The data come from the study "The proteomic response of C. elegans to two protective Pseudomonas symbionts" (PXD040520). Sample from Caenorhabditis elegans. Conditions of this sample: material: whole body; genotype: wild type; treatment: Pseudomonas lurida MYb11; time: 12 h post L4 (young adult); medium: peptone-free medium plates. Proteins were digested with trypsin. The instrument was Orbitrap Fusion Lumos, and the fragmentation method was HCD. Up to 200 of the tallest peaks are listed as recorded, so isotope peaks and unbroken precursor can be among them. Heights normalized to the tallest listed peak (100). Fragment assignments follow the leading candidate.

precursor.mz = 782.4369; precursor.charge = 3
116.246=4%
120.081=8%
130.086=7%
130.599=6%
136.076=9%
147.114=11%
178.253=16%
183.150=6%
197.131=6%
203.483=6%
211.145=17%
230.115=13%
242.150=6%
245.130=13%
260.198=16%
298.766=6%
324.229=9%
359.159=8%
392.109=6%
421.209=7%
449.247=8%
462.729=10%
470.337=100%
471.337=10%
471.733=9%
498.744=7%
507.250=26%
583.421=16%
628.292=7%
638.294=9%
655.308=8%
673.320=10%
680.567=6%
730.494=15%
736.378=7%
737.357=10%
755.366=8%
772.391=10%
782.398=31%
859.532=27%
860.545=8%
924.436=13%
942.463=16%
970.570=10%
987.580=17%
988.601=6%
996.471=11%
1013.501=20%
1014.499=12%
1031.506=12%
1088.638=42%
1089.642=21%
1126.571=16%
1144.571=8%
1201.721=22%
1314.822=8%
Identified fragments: [(147.114, "y1"), (260.198, "y2"), (470.337, "y4"), (583.421, "y5"), (730.494, "y6"), (859.532, "y7"), (987.580, "y8"), (1088.638, "y9"), (1201.721, "y10"), (1314.822, "y11"), (242.150, "b2"), (673.320, "b6"), (772.391, "b7"), (1031.506, "b10"), (130.086, "y1-NH3"), (970.570, "y8-NH3"), (655.308, "b6-H2O"), (755.366, "b7-NH3"), (942.463, "b9-H2O"), (1013.501, "b10-H2O"), (1126.571, "b11-H2O"), (183.150, "int. LP-CO"), (211.145, "int. LP"), (230.115, "int. TQ"), (324.229, "int. LPL"), (359.159, "int. TQE"), (120.081, "imm F"), (471.337, "y4 M+1"), (1014.499, "b10-H2O M+1"), (1089.642, "y9 M+1")]
Leading candidate: QLETNSVSTALITQEFLPLLK (0.99)
PTMs: none | Elemental formula: C106H177N25O34 | Theoretical neutral mass: 2344.2890 Da | Explained intensity: 66% | Protein: DeHydrogenases, Short chain (CELE_F20G2.2, Q93545) | Location: 109-129 | Protein's organism: Caenorhabditis elegans